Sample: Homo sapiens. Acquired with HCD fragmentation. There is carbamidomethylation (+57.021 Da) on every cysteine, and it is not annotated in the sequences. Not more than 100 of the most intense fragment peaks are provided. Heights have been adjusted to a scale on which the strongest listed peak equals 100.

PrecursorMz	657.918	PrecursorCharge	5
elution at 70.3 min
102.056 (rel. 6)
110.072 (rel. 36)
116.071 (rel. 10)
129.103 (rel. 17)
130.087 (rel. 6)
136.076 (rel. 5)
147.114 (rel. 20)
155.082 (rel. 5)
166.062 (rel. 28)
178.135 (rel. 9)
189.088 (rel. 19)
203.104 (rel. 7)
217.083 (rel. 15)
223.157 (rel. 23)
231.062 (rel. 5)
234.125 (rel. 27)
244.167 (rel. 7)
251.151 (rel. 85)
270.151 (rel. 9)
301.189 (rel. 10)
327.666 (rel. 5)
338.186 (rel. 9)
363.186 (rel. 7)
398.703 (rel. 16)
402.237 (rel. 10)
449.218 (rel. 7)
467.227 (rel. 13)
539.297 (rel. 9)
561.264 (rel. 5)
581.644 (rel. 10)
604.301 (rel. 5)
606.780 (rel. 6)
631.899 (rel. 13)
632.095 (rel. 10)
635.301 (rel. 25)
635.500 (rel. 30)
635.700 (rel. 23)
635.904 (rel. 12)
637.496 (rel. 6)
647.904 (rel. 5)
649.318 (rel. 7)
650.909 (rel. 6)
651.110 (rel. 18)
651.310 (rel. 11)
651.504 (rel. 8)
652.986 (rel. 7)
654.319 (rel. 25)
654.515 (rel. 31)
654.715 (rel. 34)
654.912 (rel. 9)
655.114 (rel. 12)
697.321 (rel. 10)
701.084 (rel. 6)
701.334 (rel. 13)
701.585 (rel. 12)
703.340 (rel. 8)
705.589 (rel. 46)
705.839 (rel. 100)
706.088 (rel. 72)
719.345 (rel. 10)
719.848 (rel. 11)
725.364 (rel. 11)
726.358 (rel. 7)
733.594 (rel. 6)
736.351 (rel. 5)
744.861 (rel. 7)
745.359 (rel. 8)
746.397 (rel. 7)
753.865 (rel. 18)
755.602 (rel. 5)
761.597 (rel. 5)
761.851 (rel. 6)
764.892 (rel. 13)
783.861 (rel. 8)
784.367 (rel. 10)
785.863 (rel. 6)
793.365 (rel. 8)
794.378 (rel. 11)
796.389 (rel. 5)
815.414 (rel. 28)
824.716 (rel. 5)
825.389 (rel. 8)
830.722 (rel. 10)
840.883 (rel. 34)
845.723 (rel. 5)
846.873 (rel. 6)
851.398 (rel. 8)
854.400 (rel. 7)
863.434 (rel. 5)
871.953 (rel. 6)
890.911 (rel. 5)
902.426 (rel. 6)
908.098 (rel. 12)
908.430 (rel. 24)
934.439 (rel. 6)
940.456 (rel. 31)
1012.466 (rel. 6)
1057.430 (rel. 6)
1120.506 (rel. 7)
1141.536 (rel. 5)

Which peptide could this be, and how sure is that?
LHSEPGLEERAEGTVNEGRPESDAADHTGPK
P(correct): 99%

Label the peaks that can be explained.
m/z 102.056: imm. E
m/z 110.072: imm. H
m/z 129.103: y1-H2O
m/z 130.087: y1-NH3
m/z 147.114: y1
m/z 223.157: a2
m/z 244.167: y2
m/z 251.151: b2
m/z 270.151: y5^2
m/z 301.189: y3
m/z 327.666: y6^2
m/z 338.186: b3
m/z 363.186: y7^2
m/z 398.703: y8^2
m/z 402.237: y4
m/z 449.218: b4-H2O
m/z 467.227: b4
m/z 539.297: y5
m/z 635.301: y30^5
m/z 635.500: y30^5+i
m/z 635.700: y30^5+2i
m/z 635.904: y30^5+3i
m/z 654.319: y6
m/z 654.515: p-NH3^5
m/z 654.715: p-NH3^5+i
m/z 654.912: p-NH3^5+2i
m/z 655.114: p-NH3^5+3i
m/z 703.340: b13^2
m/z 719.345: y14^2
m/z 719.848: y14^2+i
m/z 725.364: y7
m/z 744.861: b14-H2O^2
m/z 745.359: b14-NH3^2
m/z 753.865: b14^2
m/z 783.861: y15^2
m/z 784.367: y15^2+i
m/z 796.389: y8
m/z 830.722: b23^3
m/z 840.883: y16^2
m/z 851.398: y24^3
m/z 854.400: b24^3
m/z 863.434: b8
m/z 908.098: y26^3
m/z 908.430: y26^3+i
m/z 940.456: y27^3
m/z 1012.466: y29^3